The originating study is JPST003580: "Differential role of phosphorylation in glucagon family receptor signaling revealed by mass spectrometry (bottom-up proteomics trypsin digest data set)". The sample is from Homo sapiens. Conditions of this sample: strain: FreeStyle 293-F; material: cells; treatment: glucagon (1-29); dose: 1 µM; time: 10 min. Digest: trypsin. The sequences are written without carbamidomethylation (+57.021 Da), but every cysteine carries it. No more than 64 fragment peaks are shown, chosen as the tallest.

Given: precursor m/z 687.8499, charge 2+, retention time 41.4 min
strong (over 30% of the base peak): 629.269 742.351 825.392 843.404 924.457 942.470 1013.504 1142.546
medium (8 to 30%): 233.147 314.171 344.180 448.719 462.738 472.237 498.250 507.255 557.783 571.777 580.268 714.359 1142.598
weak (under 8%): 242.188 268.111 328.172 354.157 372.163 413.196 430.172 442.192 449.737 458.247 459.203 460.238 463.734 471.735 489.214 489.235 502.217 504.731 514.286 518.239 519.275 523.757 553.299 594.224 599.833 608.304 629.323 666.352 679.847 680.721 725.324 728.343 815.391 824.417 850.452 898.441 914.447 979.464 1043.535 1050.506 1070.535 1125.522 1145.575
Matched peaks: 233.15 y(2), 314.17 AEI internal, 344.18 y(3)-H2O, 354.16 b(3)-H2O, 372.16 b(3), 413.20 b(7)-H2O 2+, 430.17 YHE internal, 462.74 b(8)-H2O 2+, 471.74 b(8) 2+, 472.24 EQLT internal, 498.25 b(9)-H2O 2+, 507.26 b(9) 2+, 514.29 y(5)-H2O, 571.78 b(10) 2+, 629.27 b(5), 714.36 a(6), 725.32 b(6)-NH3, 742.35 b(6), 825.39 b(7)-H2O, 843.40 b(7), 924.46 b(8)-H2O, 942.47 b(8), 1013.50 b(9), 1125.52 b(10)-NH3, 1142.55 b(10)
ID: AYHEQLTVAEIT
Chance of being right: 99%
PTMs: none
Theoretical neutral mass: 1373.6827 Da
Error: +1.9 ppm
Bonds covered: 7 of 11
From protein: Tubulin alpha-1C chain (TUBA1C, Q9BQE3)
Protein positions: 281-292
Precursor neutral mass: 1373.685 Da
Residues the ladder does not order: A1-H3, E4-Q5, I11-T12